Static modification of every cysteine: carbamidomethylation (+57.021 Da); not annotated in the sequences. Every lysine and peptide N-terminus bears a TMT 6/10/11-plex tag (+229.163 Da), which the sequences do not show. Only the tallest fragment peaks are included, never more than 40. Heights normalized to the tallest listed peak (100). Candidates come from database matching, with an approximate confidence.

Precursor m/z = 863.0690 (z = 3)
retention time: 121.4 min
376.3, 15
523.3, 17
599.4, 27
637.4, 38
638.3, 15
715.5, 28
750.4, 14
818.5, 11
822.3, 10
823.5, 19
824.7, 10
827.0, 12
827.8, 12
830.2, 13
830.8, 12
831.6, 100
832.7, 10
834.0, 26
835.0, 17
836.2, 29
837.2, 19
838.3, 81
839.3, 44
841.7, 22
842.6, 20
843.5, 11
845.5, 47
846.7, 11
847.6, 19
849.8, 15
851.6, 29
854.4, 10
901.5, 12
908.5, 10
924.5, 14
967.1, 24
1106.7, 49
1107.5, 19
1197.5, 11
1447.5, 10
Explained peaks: 376.3 -> y1 +K, 523.3 -> y2 +F, 637.4 -> y3 +N, 750.4 -> y4 +L, 924.5 -> y6 +SS, 1197.5 -> b8, 599.4 -> b8++, 1447.5 -> b10 +SY, 1106.7 -> b17++, 715.5 -> b10-H2O++, 823.5 -> b12-H2O++, 967.1 -> b15-H2O++, 638.3 -> y3 iso1
Interpretation: M[Oxidation]VDSM[Oxidation]ENESYSESSLNFK (0.90)
PTMs: oxidation on M1 and oxidation on M5; Formula: C103[13C]8H173N23[15N]2O41S2; Precursor error: -0.8 ppm; Backbone bonds with an ion: 7 of 17; Protein match: Oxygen-regulated protein 1 (Rp1, P56716); Taxon: Mus musculus

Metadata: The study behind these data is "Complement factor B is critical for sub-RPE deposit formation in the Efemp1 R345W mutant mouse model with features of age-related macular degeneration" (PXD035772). The sample was sourced from Mus musculus. Proteolytic enzyme: trypsin. The instrument was Orbitrap Fusion Lumos, and the fragmentation method was CID. The fragment scans are low resolution (about ±0.5 m/z).